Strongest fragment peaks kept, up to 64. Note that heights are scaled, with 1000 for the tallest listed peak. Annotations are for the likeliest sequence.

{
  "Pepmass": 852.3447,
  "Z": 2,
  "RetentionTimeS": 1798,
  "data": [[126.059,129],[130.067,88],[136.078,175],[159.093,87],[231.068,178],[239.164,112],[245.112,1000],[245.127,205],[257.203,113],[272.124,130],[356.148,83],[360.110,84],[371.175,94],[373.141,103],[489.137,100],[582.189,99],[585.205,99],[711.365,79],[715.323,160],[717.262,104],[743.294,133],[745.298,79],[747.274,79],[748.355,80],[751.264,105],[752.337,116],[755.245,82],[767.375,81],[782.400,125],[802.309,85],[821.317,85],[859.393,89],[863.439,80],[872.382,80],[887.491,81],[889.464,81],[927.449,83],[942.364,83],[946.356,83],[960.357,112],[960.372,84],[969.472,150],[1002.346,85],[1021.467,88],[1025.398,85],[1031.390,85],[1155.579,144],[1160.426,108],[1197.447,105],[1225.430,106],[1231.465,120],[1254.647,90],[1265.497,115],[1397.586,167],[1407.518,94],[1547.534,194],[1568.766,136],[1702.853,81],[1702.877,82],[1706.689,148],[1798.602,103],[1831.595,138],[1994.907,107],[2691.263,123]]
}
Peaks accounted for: 245.11 = y2 +PE | 360.11 = b3 +DDE | 489.14 = b4 +E | 717.26 = b6 +VE | 960.36 = b8 +GW | 1031.39 = b9 +A | 1160.43 = b10 +E | 1231.47 = b11 +A | 356.15 = y3-18 | 942.36 = b8-18 | 272.12 = internal-AEA | 159.09 = immonium W
Proposed peptide: DDEEVEGWAEAVEPE, very high
Formula: C72H102N16O32 | Theoretical neutral mass: 1702.6846 Da | Matched intensity: 27% | Bond coverage: 8 of 14 | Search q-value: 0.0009 | Organism: Homo sapiens | Observed mass: 1702.675 Da | Order not fixed by the main ion series: D1-E3, V5-E6, G7-W8, V12-E13, P14-E15

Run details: The origin of the sample is Homo sapiens. Recorded for this sample: run type: fraction series; strain: IHW09084; material: HLA-homozygous B lymphoblastoid cells; medium: RPMI with 15% fetal bovine serum and sodium pyruvate; extract: HLA-DQ-bound peptides (SPVL3 antibody affinity eluate); fraction: RP-HPLC fraction 23. Measurement was carried out with no protease digestion. Mass spectrometer used: TripleTOF 5600.